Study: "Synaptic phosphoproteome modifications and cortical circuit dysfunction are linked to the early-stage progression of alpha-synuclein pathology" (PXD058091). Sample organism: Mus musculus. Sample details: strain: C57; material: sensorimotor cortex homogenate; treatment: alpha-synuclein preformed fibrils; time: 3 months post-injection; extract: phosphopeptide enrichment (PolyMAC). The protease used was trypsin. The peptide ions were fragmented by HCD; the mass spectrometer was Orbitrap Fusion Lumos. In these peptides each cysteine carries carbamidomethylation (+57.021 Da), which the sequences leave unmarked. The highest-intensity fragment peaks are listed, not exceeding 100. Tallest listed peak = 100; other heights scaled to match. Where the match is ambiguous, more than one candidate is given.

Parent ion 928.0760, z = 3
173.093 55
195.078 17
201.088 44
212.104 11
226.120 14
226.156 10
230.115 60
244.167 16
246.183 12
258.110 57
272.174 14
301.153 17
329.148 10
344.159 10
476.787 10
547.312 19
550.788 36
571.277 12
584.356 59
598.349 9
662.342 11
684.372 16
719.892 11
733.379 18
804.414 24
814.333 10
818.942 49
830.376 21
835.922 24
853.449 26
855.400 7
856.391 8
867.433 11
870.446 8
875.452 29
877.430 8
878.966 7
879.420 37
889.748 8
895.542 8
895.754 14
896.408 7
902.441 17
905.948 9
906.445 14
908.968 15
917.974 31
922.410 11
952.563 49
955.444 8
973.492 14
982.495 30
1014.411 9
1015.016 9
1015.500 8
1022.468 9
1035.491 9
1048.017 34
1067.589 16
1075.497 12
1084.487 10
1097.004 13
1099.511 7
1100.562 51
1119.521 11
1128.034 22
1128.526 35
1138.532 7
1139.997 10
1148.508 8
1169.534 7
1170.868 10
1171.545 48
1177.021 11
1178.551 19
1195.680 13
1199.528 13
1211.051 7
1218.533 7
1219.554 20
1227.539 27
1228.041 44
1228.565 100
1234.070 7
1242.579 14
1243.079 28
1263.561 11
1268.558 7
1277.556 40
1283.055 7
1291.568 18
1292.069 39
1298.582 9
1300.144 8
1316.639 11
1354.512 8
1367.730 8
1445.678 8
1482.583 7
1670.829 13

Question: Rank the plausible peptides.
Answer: AEGAGTEEEGT[Phospho]PKESEPQAAADATEVK
Conf.: 98%

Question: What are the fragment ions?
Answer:
  230.115 a3+
  258.110 b3+
  173.093 a2+
  1100.562 y11+
  1228.041 y23++ 13C
  201.088 b2+
  1292.069 y25++ 13C
  550.788 y11++
  875.452 y9+
  1243.079 y25-H3PO4++ 13C
  1227.539 y23++
  835.922 y16++
  804.414 y8+
  1178.551 y23-H3PO4++
  547.312 y5+
  733.379 y7+
  1291.568 y25++
  301.153 a4+
  1242.579 y25-H3PO4++
  906.445 y18-H3PO4++ 13C
  1670.829 y16+
  571.277 int. PKESE
  246.183 y2+
  662.342 y6+
  922.410 parent-NH3+++
  1316.639 y13+
  329.148 b4+
  1139.997 y21-NH3++
  905.948 y18-H3PO4++
  1014.411 b11-H3PO4+
  877.430 y17-H3PO4++
  1445.678 y14+
  1148.508 y21++
  1283.055 y25-NH3++
  1218.533 y23-H2O++
  1099.511 y21-H3PO4++